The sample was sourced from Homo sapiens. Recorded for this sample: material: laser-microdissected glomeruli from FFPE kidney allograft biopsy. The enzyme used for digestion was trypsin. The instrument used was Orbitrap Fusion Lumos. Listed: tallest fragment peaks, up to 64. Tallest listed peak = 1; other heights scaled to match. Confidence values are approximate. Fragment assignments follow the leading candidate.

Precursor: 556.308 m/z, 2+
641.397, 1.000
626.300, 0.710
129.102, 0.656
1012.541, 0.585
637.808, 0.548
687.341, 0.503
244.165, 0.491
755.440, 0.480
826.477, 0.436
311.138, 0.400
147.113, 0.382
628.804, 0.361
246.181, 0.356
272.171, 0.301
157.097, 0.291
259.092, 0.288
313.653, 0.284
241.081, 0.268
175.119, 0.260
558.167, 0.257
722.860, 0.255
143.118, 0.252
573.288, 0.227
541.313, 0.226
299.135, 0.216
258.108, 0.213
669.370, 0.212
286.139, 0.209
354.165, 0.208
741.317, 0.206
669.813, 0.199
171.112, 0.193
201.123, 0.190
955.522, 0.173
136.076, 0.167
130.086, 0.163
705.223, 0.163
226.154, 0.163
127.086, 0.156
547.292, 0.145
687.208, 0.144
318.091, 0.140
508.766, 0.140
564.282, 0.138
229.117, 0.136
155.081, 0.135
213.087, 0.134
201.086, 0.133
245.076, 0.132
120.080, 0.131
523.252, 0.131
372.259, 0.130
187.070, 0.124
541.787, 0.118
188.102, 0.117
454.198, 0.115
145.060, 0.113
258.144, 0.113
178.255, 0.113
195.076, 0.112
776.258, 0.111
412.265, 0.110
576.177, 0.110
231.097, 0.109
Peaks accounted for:
mz,ion
147.113,y1
641.397,y5
755.440,y6
826.477,y7
955.522,y8
1012.541,y9
157.097,b2
286.139,b3
130.086,y1-NH3
454.198,b5-NH3
129.102,a2
258.144,a3
258.108,internal GEA
Possible peptides:
* VGEANPK(+27.99)LQK: probable
Modifications: formylation on K7; Calculated monoisotopic mass: 1110.6033 Da; Intensity explained: 31%; Neutral mass: 1110.601 Da